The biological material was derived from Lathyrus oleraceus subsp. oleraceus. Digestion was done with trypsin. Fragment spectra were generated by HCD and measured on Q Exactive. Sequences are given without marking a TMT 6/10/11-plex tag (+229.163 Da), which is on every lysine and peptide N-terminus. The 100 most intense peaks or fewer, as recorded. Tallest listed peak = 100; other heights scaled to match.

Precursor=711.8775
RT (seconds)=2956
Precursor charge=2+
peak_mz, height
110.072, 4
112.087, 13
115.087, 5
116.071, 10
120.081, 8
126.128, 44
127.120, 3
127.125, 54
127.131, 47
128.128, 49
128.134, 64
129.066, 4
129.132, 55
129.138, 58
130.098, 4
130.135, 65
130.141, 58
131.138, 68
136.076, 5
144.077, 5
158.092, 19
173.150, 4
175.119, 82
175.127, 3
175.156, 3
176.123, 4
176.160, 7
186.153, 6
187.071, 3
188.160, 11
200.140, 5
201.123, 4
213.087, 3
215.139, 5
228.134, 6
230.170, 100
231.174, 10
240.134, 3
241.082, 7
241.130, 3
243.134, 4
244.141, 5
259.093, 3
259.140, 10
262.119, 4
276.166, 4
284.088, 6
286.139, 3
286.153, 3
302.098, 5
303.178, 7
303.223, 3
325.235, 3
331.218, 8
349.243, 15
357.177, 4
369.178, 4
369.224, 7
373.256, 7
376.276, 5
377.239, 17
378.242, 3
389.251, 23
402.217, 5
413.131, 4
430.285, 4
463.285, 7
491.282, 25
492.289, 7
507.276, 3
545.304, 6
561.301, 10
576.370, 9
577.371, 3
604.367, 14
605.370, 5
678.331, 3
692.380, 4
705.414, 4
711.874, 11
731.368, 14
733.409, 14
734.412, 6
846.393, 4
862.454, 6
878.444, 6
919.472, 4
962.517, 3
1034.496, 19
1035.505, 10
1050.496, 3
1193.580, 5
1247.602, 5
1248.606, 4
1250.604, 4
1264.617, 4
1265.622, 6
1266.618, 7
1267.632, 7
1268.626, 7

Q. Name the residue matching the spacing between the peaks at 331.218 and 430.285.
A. The spacing comes out at 99.067. That corresponds to valine (V), residue mass 99.068.

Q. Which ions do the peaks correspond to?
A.
175.119 → y1 +R
303.178 → y3 +AG
545.304 → y5 +LE
731.368 → y7 +GE
846.393 → y8 +D
331.218 → b1 +T
430.285 → b2 +V
692.380 → b4 +FD
878.444 → b6 +GE
158.092 → y1-NH3
286.153 → y3-NH3
303.223 → a1
711.874 → precursor++
284.088 → DGE-H2O internal
302.098 → DGE internal
112.087 → Imm-R-NH3
120.081 → Imm-F
230.170 → cleaved tag
126.128 → tag reporter
127.120 → tag reporter
127.125 → tag reporter
127.131 → tag reporter
128.128 → tag reporter
128.134 → tag reporter
129.132 → tag reporter
129.138 → tag reporter
130.135 → tag reporter
130.141 → tag reporter
131.138 → tag reporter
176.123 → y1 iso1
231.174 → cleaved tag iso1

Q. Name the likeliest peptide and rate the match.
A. TVFDGELEAGR (high)